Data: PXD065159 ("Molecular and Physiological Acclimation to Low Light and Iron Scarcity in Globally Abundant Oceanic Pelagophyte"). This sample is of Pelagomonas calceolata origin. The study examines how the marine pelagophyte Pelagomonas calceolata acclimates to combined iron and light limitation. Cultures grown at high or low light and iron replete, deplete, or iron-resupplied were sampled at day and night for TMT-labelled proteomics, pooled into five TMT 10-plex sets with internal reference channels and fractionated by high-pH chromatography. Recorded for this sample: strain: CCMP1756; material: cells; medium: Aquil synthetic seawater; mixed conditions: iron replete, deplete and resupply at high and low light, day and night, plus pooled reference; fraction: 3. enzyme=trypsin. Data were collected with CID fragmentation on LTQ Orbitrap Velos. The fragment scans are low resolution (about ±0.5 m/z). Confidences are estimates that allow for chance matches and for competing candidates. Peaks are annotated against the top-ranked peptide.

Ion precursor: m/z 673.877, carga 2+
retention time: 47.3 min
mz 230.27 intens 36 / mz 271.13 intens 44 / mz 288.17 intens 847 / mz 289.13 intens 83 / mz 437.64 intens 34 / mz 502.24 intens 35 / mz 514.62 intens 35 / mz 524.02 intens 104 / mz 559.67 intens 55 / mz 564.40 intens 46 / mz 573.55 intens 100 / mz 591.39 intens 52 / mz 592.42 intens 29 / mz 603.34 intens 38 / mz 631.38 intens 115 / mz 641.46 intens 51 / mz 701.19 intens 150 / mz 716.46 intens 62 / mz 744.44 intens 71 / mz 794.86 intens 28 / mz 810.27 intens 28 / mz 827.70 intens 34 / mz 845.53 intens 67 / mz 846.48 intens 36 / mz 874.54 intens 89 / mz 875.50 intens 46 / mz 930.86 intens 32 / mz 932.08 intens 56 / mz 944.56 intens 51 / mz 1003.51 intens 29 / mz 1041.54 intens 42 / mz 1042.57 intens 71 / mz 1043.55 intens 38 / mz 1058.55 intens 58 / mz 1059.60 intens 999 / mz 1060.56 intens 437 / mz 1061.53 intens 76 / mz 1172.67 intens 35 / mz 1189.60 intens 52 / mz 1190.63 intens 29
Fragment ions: 288.17 is y2; 1003.51 is y9; 631.38 is b4; 744.44 is b5; 944.56 is b7; 1059.60 is b8; 1172.67 is b9; 271.13 is y2-NH3; 1041.54 is b8-H2O; 1042.57 is b8-NH3; 1043.55 is b8-NH3 iso1; 1060.56 is b8 iso1
Putative IDs:
#1 [TMT6plex]-NGTELTVDIR	99%
Modifications: a TMT 6/10/11-plex tag on the N-terminus
Elemental formula: C54[13C]4H100N15[15N]O20
Theoretical neutral mass: 1345.7404 Da
Intensity explained: 64%
Bonds covered: 6 of 9
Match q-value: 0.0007
Neutral mass: 1345.739 Da
Order not fixed by the main ion series: G2-E4, T6-V7